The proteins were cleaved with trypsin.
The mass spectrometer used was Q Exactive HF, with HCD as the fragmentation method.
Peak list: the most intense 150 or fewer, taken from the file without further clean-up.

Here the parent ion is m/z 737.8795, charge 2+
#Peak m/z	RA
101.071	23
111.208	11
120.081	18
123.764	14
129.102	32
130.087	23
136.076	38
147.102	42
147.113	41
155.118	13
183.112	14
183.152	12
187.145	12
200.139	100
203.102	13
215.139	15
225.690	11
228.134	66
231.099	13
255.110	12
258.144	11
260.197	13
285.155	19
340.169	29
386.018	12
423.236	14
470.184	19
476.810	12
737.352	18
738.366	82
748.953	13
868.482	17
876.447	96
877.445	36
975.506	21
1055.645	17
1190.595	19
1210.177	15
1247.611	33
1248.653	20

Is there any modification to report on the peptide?
No.

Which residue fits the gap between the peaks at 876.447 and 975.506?
Observed difference: 99.059. Matching residue: valine (V). Residue mass: 99.068.

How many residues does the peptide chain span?
Length: 13 residues.

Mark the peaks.
147.11 → y1
260.20 → y2
876.45 → y7
975.51 → y8
1190.60 → y10
1247.61 → y11
228.13 → b2
285.16 → b3
129.10 → y1-18
130.09 → y1-17
200.14 → a2
258.14 → int(LGS)
470.18 → int(PNEE)
101.07 → Imm-Q
120.08 → Imm-F
877.45 → y7 isotope

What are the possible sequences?
* NLGSQVPNEEFIK (high)

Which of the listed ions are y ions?
y1, y2, y7, y8, y10 and y11.